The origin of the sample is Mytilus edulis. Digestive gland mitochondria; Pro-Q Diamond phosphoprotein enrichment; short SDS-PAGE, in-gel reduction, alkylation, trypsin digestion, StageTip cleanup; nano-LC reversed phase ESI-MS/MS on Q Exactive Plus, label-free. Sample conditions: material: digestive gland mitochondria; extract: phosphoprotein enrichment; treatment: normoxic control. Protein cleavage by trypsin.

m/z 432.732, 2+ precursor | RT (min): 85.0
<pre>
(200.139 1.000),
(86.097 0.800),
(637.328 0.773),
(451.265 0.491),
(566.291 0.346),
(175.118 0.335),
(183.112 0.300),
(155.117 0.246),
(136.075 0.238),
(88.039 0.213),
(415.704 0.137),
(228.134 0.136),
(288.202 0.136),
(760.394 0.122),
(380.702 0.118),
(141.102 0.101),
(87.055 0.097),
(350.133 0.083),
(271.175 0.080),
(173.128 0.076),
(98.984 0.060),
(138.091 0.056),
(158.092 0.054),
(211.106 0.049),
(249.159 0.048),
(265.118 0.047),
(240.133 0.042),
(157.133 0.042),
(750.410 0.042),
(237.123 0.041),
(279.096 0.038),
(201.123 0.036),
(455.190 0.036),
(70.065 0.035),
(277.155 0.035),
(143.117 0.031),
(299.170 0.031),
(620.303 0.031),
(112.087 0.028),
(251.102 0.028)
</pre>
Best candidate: NLADYLR (confidence 0.99)
Mods: none
Molecular formula: C38H61N11O12
Calculated monoisotopic mass: 863.4501 Da
Matched intensity: 77%
Backbone bonds with an ion: 6 of 6
Neutral mass: 863.449 Da
Order taken from the database: none
Annotated peaks:
m/z 200.139: a2
m/z 86.097: imm L/I
m/z 637.328: y5
m/z 451.265: y3
m/z 566.291: y4
m/z 175.118: y1
m/z 136.075: imm Y
m/z 88.039: imm D
m/z 228.134: b2
m/z 288.202: y2
m/z 87.055: a1
m/z 350.133: internal ADY
m/z 271.175: a3
m/z 158.092: y1-17
m/z 211.106: b2-17
m/z 249.159: internal YL-28
m/z 750.410: y6
m/z 279.096: internal DY
m/z 277.155: internal YL
m/z 299.170: b3
m/z 620.303: y5-17
m/z 112.087: imm R-17
m/z 251.102: internal DY-28